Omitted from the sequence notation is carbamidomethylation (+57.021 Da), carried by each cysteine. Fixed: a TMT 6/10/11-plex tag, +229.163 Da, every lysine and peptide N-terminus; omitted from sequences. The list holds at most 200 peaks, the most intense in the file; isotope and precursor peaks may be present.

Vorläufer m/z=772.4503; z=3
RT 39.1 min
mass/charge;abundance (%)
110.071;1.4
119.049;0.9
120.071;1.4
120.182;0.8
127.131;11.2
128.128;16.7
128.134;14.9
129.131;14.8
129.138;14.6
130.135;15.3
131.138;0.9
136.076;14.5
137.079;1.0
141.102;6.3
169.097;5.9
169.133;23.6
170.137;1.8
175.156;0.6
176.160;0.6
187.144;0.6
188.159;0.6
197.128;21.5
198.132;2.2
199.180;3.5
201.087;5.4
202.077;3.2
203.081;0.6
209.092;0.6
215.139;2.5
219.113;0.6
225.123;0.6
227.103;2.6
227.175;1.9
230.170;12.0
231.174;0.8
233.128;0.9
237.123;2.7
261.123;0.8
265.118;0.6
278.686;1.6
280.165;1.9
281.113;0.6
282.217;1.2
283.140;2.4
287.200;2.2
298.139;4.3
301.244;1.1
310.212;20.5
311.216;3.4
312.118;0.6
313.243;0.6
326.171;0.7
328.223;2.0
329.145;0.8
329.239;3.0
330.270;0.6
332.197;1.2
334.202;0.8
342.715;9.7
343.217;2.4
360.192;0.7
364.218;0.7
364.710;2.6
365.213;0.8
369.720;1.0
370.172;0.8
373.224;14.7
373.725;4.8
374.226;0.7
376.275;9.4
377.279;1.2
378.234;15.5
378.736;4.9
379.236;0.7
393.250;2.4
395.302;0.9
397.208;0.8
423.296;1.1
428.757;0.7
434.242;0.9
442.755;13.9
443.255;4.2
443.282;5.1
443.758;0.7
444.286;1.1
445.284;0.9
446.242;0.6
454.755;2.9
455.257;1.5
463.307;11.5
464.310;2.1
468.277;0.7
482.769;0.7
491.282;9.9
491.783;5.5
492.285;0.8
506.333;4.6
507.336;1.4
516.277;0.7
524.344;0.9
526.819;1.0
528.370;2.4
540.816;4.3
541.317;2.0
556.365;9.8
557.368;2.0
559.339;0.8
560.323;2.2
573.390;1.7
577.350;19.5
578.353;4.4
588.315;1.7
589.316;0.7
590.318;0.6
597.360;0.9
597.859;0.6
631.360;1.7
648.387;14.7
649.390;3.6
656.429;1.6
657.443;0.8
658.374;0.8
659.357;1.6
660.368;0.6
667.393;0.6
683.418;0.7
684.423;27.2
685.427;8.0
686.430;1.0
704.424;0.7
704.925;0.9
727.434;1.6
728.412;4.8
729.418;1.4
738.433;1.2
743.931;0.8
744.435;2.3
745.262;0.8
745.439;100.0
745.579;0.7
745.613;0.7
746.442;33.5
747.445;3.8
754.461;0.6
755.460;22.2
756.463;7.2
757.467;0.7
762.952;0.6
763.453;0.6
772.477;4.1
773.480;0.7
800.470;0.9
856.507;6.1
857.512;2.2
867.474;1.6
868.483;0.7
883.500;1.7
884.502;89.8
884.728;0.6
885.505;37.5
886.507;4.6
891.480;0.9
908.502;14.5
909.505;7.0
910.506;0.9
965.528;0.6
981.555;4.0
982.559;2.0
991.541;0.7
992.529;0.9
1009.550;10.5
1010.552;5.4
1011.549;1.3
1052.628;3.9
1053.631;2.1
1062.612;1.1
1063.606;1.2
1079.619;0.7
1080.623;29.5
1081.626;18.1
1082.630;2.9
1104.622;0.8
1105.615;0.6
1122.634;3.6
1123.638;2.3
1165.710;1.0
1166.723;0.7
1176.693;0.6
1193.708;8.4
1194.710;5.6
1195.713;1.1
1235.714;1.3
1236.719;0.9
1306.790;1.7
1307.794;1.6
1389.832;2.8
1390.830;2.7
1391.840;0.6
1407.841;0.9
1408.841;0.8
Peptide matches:
  VNLQAEPVLLTYPANSK | near certain, 99%
PTMs: only the fixed ones | Formula: C100[13C]8H177N23[15N]2O30 | Bonds covered: 16 of 16 | Stretches of unproven order: none
Peak assignments: y1 376.275; y2 463.307; y3 577.350; y4 648.387; y5 745.439; y5^2 373.224; y6 908.502; y6^2 454.755; y7 1009.550; y8 1122.634; y9 1235.714; b1 329.239; b2 443.282; b3 556.365; b4 684.423; b5 755.460; b6 884.502; b7 981.555; b8 1080.623; b9 1193.708; b10 1306.790; b11 1407.841; y3-H2O 559.339; y3-NH3 560.323; y4-NH3 631.360; y5-H2O 727.434; y5-NH3 728.412; y5-H2O^2 364.218; y5-NH3^2 364.710; y6-NH3 891.480; y6-NH3^2 446.242; y7-H2O 991.541; y7-NH3 992.529; y8-H2O 1104.622; b4-NH3 667.393; b5-NH3 738.433; b6-NH3 867.474; b8-H2O 1062.612; b8-NH3 1063.606; b11-H2O 1389.832; a1 301.244; a3 528.370; a4 656.429; a6 856.507; a8 1052.628; a9 1165.710; int(PA-CO) 141.102; int(PA) 169.097; int(PV-CO) 169.133; int(LT-CO) 187.144; int(PV) 197.128; int(LL-CO) 199.180; int(AE) 201.087; int(EP-H2O) 209.092; int(LT) 215.139; int(EP) 227.103; int(LL) 227.175; int(YP-CO) 233.128; int(TY-CO) 237.123; int(YP) 261.123; int(TY) 265.118; int(PAN) 283.140; int(AEP) 298.139; int(PVL) 310.212; int(EPV) 326.171; int(LLT) 328.223; int(QAE) 329.145; int(PANS) 370.172; int(AEPV) 397.208; int(PVLL) 423.296; int(PVLLT) 524.344; imm. Y 136.076; cleaved tag 230.170; tag reporter 127.131; tag reporter 128.128; tag reporter 128.134; tag reporter 129.131; tag reporter 129.138; tag reporter 130.135; tag reporter 131.138; imm. Y isotope 137.079; int(PV-CO) isotope 170.137; int(PV) isotope 198.132; cleaved tag isotope 231.174; int(PVL) isotope 311.216; y5-NH3^2 isotope 365.213; y5^2 isotope 373.725; y5^2 2nd isotope 374.226; y1 isotope 377.279; b2 isotope 444.286; y6^2 isotope 455.257; y2 isotope 464.310; b3 isotope 557.368; y3 isotope 578.353; y4 isotope 649.390; b4 isotope 685.427; b4 2nd isotope 686.430; y5-NH3 isotope 729.418; y5 isotope 746.442; y5 2nd isotope 747.445; b5 isotope 756.463; b5 2nd isotope 757.467; a6 isotope 857.512; b6-NH3 isotope 868.483; b6 isotope 885.505; b6 2nd isotope 886.507; y6 isotope 909.505; y6 2nd isotope 910.506; b7 isotope 982.559; y7 isotope 1010.552; y7 2nd isotope 1011.549; a8 isotope 1053.631; b8 isotope 1081.626; b8 2nd isotope 1082.630; y8 isotope 1123.638; a9 isotope 1166.723; b9 isotope 1194.710; b9 2nd isotope 1195.713; y9 isotope 1236.719; b10 isotope 1307.794; b11-H2O isotope 1390.830; b11-H2O 2nd isotope 1391.840; b11 isotope 1408.841

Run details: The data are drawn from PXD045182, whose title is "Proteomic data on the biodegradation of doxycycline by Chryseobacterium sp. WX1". Species sampled: Chryseobacterium sp. P567. The sample: strain: WX1; material: cells; time: 24 h; medium: doxycycline degradation medium. Digestion enzyme: trypsin. Fragment spectra were generated by HCD and measured on Orbitrap Exploris 480.